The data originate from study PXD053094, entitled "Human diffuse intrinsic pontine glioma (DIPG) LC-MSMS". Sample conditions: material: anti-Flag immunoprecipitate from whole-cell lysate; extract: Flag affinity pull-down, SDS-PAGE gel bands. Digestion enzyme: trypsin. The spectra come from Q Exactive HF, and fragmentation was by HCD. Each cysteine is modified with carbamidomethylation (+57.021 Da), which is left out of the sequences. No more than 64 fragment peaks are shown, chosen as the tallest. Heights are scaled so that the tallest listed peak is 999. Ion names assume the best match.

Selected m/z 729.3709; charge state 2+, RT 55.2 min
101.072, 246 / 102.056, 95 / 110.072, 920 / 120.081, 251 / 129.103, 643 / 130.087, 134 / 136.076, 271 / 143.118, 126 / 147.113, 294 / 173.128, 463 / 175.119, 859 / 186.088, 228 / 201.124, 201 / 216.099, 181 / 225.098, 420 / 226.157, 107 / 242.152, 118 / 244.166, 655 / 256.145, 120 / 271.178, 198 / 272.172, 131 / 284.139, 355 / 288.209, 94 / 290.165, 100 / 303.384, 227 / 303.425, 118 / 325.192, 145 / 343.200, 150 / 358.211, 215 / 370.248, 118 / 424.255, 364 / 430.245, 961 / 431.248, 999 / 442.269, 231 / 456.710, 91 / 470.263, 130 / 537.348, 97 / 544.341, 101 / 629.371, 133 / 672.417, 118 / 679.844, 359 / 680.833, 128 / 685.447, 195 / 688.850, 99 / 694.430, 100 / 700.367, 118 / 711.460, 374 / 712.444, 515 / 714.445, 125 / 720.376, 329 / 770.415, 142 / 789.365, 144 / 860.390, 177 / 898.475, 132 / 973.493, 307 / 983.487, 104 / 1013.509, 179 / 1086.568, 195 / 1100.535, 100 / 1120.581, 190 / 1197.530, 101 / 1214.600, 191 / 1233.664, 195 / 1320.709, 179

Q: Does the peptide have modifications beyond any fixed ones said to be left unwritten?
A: No.

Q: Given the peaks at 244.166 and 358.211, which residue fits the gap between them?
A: Delta = 114.045; match: asparagine (N) (residue mass 114.043).

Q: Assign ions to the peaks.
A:
mz,ion
147.113,y1 +K
244.166,y2 +P
358.211,y3 +N
629.371,y6 +TAV
973.493,y9 +NTE
1120.581,y10 +F
1233.664,y11 +L
225.098,b2 +HS
1100.535,b10
1214.600,b11 +N
129.103,y1-H2O
130.087,y1-NH3
226.157,y2-H2O
456.710,b8-H2O(2+)
1197.530,b11-NH3
720.376,parent-H2O(2+)
102.056,E immonium
110.072,H immonium
120.081,F immonium

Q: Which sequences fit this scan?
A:
1) HSLFNTETAVNPK [99%]

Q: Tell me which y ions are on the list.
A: y1, y2, y3, y6, y9, y10 and y11.

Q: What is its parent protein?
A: NHS-like protein 2 (NHSL2, Q5HYW2), residues 265 to 277.

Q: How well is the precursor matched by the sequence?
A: Compared with the calculated m/z (729.3728), the error amounts to -2.6 ppm.